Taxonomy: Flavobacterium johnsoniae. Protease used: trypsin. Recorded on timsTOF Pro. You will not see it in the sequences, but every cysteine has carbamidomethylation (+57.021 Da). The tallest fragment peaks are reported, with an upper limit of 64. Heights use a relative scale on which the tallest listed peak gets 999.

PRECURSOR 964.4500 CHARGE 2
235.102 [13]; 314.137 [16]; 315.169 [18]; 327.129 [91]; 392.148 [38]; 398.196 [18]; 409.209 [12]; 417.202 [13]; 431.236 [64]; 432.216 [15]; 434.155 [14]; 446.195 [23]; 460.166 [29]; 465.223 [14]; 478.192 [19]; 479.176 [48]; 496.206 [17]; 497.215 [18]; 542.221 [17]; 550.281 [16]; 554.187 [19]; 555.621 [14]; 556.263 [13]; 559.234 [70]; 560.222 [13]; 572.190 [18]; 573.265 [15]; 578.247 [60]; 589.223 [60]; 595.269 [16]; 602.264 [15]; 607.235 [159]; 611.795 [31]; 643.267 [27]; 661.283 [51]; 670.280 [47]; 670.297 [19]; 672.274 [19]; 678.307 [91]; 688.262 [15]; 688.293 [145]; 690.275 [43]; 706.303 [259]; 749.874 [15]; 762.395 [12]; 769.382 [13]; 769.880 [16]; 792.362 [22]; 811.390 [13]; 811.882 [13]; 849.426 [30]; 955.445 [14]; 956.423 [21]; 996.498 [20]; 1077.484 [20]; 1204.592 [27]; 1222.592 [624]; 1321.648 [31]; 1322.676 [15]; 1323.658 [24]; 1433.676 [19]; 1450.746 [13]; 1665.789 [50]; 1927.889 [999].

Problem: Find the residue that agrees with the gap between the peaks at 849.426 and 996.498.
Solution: The residue mass of phenylalanine (F) is 147.068, which matches the gap of 147.072.

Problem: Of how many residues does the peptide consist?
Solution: Residues: 16.

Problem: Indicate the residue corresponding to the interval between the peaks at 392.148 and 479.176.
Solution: Here the gap is 87.028, a match for serine (S) with its residue mass of 87.032.

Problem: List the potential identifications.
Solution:
* FDESQVPEFSMSIFHK (confidence 0.99)

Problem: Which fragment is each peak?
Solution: 431.236 = y3, 762.395 = y6, 849.426 = y7, 996.498 = y8, 1222.592 = y10, 611.795 = y10^2, 1321.648 = y11, 1665.789 = y14, 392.148 = b3, 479.176 = b4, 607.235 = b5, 706.303 = b6, 1204.592 = y10-H2O, 589.223 = b5-H2O, 688.293 = b6-H2O, 678.307 = a6, 955.445 = parent-H2O^2, 1927.889 = parent, 460.166 = int. DESQ

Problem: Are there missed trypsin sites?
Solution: None present.

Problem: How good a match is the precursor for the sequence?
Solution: Calculated m/z 964.4484 implies an error of +1.7 ppm.